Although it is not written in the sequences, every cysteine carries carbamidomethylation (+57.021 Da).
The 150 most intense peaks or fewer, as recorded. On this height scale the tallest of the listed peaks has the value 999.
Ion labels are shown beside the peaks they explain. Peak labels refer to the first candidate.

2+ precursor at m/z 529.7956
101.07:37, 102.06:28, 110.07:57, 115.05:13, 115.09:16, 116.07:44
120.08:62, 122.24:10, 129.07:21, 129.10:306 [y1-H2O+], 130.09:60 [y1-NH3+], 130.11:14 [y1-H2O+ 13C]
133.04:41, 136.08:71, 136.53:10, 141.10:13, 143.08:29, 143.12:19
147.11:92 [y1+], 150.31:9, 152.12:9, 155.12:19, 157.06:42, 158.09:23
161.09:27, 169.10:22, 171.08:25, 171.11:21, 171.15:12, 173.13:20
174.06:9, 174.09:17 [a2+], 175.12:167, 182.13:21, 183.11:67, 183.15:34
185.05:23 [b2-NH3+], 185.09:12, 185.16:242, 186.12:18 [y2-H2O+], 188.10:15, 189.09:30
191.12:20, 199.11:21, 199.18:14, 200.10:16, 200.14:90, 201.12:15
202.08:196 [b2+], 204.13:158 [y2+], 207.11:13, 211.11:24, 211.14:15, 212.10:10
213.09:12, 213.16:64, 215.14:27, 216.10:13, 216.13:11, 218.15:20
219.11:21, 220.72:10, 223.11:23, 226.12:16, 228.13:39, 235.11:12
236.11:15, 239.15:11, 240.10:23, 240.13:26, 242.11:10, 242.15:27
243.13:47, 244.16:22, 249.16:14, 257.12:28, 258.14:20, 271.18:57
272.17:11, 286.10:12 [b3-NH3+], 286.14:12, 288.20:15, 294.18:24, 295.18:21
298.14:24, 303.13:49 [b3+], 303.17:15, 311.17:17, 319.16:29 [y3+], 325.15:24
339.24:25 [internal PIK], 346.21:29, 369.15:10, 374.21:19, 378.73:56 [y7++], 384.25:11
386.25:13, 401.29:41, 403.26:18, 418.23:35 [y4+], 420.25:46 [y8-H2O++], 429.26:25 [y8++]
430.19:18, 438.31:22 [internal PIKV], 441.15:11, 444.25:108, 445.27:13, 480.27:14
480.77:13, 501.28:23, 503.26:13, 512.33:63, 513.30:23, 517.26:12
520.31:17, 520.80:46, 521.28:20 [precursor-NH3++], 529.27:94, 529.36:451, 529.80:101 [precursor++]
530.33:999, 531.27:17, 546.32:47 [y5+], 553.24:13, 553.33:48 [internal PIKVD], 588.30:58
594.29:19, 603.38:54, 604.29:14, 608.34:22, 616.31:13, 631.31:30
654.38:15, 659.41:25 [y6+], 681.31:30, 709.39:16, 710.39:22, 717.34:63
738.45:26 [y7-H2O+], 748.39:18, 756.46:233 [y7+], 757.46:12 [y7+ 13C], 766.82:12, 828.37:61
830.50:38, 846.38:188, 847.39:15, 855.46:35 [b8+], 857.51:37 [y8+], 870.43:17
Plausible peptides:
* SNTPIKVDGK (99%)
Mods: none; Molecular formula: C45H79N13O16; Error: -0.1 ppm; Cleavages seen: 8 of 9
Probable co-eluting peptide: VIEEGSPAEK (2+), giving 213.16 is b2+; 444.25 is y4+; 588.30 is y6+; 717.34 is y7+; 846.38 is y8+

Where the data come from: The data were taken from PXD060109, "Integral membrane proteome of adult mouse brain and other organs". The sample was taken from Mus musculus. The sample: genotype: wild type; material: kidney; extract: integral membrane fraction (carbonate-extracted); time: adult. Proteins were proteolysed with trypsin.